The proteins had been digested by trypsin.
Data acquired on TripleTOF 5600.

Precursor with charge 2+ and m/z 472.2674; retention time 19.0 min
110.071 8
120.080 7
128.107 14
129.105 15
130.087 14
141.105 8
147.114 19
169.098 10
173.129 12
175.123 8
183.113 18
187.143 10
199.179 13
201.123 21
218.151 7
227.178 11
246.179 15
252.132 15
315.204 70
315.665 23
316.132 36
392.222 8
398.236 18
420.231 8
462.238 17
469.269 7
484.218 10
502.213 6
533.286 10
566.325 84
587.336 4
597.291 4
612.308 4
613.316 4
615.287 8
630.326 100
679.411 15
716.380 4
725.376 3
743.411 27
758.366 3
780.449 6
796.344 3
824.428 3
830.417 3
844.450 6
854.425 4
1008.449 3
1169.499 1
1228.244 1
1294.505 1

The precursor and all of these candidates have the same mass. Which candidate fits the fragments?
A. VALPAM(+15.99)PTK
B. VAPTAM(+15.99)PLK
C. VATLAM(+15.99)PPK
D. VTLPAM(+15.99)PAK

D fits best. Matched b and y ions by option: 2 for A, 2 for B, 2 for C and 9 for D.

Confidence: secure
Fragment matches: 147.114 = y1, 218.151 = y2, 315.204 = y3, 462.238 = y4, 630.326 = y6, 315.665 = y6 2+, 743.411 = y7, 844.450 = y8, 201.123 = b2, 130.087 = y1-NH3, 398.236 = y4-CH4SO, 566.325 = y6-CH4SO, 679.411 = y7-CH4SO, 183.113 = b2-H2O, 173.129 = a2, 169.098 = internal PA, 316.132 = internal PAM(+15.99), 484.218 = internal PAM(+15.99)PA